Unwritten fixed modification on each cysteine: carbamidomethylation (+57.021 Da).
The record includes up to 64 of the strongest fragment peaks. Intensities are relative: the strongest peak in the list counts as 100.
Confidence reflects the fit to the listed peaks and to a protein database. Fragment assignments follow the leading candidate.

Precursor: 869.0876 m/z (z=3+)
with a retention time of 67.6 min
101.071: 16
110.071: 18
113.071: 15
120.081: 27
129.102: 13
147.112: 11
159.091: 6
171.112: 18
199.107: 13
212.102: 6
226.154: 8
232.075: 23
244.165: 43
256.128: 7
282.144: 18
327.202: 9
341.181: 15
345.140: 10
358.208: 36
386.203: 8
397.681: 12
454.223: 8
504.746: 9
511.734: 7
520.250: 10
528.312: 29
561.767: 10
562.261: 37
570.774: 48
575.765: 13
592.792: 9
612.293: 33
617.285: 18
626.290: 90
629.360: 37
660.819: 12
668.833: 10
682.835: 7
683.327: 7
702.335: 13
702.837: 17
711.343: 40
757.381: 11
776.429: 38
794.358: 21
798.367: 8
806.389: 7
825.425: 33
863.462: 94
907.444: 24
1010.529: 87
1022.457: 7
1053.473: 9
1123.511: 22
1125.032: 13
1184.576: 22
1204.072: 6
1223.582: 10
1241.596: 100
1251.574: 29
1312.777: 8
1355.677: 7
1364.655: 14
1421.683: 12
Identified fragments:
m/z 147.112: y1+ +K
m/z 244.165: y2+ +P
m/z 358.208: y3+ +N
m/z 528.312: y5+ +GL
m/z 629.360: y6+ +T
m/z 776.429: y7+ +F
m/z 863.462: y8+ +S
m/z 1010.529: y9+ +F
m/z 798.367: b14++
m/z 129.102: y1-H2O+
m/z 226.154: y2-H2O+
m/z 341.181: y3-NH3+
m/z 256.128: int(PGT)
m/z 345.140: int(TDQ)
m/z 386.203: int(TGLN)
m/z 101.071: imm(Q)
m/z 110.071: imm(H)
m/z 120.081: imm(F)
m/z 159.091: imm(W)
Putative IDs:
  (carb)-TPGTWNHITDQIGMFSFTGLNPK (very likely, 90%)
Modified residues: carbamylation on the N-terminus
Formula: C117H173N31O35S
Calculated mass: 2604.2431 Da
Residues the ladder does not order: T1-M14, G19-L20

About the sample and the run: Taxon: Homo sapiens. Sample details: clinical group: histologically normal; time: adult; material: kidney; extract: SDS-PAGE gel protein fractionation; method: gel fractionation, LTQ Orbitrap Velos; fraction: 20. Cleaved with trypsin. Fragmentation type: HCD.